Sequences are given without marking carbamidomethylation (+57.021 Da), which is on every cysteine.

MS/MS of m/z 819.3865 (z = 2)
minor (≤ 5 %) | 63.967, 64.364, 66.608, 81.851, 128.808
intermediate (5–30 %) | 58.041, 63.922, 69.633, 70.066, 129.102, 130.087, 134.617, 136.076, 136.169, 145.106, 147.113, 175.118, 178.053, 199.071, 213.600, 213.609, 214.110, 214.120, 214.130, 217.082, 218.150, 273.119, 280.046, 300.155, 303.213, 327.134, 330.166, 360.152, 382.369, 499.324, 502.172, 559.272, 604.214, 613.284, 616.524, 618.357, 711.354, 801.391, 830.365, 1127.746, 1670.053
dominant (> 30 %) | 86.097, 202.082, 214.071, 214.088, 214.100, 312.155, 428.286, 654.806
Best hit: DTLPDAYEDESVRK, 0.90
Modifications: none; Elemental formula: C69H108N18O28; Calculated mass: 1636.7580 Da; Error: +0.2 ppm; Intensity explained: 34%; Species: Cryptococcus neoformans
Labelled peaks: [(147.113, "y1"), (303.213, "y2"), (618.357, "y5"), (654.806, "y11++"), (711.354, "y12++"), (217.082, "b2"), (330.166, "b3"), (613.284, "b6"), (129.102, "y1-H2O"), (130.087, "y1-NH3"), (199.071, "b2-H2O"), (312.155, "b3-H2O"), (70.066, "immonium P"), (86.097, "immonium L/I"), (136.076, "immonium Y")]

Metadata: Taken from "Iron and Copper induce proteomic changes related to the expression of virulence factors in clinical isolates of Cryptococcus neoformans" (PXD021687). Biological source: Cryptococcus neoformans VNI. Enzyme: trypsin. Instrument for these spectra: Q Exactive HF.